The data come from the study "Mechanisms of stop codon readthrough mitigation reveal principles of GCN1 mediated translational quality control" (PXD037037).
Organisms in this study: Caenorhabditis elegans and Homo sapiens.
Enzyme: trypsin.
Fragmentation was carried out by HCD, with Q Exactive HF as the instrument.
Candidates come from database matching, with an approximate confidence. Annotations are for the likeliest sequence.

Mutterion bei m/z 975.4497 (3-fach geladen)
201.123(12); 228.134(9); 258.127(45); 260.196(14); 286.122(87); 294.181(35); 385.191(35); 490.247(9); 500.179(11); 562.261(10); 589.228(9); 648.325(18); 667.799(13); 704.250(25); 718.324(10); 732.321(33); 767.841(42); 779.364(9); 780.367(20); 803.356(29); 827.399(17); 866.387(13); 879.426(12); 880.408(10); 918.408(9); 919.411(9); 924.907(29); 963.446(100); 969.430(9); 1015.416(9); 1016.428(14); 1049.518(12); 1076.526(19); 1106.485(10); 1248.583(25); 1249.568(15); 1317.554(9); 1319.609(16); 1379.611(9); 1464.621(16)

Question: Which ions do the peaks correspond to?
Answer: 260.196 = y2+ +LK, 490.247 = y4+ +DD, 648.325 = y6+ +SA, 779.364 = y7+ +M, 866.387 = y8+ +S, 963.446 = y9+ +P, 1076.526 = y10+ +I, 1248.583 = y12+ +GD, 1319.609 = y13+ +A, 880.408 = y25+++, 286.122 = b2+ +(+26)-VC(cam), 385.191 = b3+ +V, 969.430 = b8+, 1106.485 = b9+ +H, 667.799 = b11++ +LD, 732.321 = b12++ +E, 767.841 = b13++ +A, 803.356 = b14++ +A, 924.907 = b17++ +AGD, 1317.554 = b11-NH3+, 258.127 = a2+, 589.228 = int(PSMSAD)

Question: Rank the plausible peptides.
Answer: (+26)-VC(cam)VFGDQHHLDEAAAGDIPSMSADDLK
Match probability: 0.90
Lower-ranked matches: -